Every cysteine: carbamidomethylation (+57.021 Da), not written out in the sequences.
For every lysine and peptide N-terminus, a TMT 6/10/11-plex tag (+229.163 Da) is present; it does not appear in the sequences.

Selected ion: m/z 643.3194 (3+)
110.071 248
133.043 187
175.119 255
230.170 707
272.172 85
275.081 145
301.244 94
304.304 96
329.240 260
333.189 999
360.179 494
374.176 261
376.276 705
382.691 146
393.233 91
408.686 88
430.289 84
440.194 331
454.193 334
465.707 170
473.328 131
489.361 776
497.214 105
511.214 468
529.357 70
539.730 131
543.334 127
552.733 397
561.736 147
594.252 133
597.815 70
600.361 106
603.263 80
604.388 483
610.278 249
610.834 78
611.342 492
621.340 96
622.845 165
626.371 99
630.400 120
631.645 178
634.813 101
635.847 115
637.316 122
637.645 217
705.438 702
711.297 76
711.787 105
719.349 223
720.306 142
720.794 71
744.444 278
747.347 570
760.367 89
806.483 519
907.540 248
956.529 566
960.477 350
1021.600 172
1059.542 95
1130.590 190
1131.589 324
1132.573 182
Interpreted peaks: [(376.276, "y1"), (489.361, "y2"), (604.388, "y3"), (705.438, "y4"), (806.483, "y5"), (907.540, "y6"), (393.233, "b1"), (747.347, "b4"), (374.176, "b4++"), (454.193, "b5++"), (511.214, "b6++"), (561.736, "b7++"), (720.306, "b10++"), (552.733, "b7-H2O++"), (603.263, "b8-H2O++"), (711.297, "b10-H2O++"), (711.787, "b10-NH3++"), (719.349, "a4"), (637.316, "prec-H2O+++"), (637.645, "prec-NH3+++"), (275.081, "int CN"), (110.071, "imm. H"), (133.043, "imm. C(cam)"), (230.170, "whole tag")]
Proposed peptides:
1. YCGHCNTTTDIK (firm)
Molecular formula: C75[13C]8H132N20[15N]2O26S2; Theoretical neutral mass: 1926.9334 Da; Mass error: +1.6 ppm; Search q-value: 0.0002; From protein: WD and tetratricopeptide repeats protein 1 (Wdtc1, A6ISW4); Observed mass: 1926.936 Da

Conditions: Sample species: Rattus norvegicus. Sample conditions: material: adenohypophysis; multiplexed conditions: negative control and GnRH (gonadorelin) treated. Cleavage enzyme: trypsin. Measured on Q Exactive HF (HCD).